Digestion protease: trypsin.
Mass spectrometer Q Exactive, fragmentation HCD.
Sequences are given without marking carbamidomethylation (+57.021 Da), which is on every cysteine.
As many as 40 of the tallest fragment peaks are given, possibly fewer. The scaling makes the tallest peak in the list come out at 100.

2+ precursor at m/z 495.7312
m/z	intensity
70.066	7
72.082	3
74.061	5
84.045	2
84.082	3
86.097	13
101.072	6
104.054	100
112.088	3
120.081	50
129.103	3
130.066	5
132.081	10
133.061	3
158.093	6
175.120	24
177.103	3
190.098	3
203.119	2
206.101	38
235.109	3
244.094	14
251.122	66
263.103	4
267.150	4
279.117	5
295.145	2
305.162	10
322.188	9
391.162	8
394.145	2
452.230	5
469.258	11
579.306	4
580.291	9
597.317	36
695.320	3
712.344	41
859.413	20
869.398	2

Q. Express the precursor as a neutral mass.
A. 989.448 Da, the result of (m/z minus 1.00728) times 2.

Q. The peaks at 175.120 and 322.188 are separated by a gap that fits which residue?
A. For a gap of 147.068, the match is phenylalanine (F), with residue mass 147.068.

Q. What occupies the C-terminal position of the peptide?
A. That is arginine (R).

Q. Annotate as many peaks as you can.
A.
y1 175.120
y2 322.188
y3 469.258
y4 597.317
y5 712.344
y6 859.413
b2 279.117
b3 394.145
y1-NH3 158.093
y2-NH3 305.162
y3-NH3 452.230
y4-H2O 579.306
y4-NH3 580.291
y5-NH3 695.320
a2 251.122
internal FD-CO 235.109
internal DQ 244.094
internal FD 263.103
internal FF-CO 267.150
internal FF 295.145
internal FDQ 391.162
imm. Q-NH3 84.045
imm. Q 101.072
imm. M 104.054
imm. R-NH3 112.088
imm. F 120.081

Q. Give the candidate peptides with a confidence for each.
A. MFDQFFR
Estimated probability: 0.99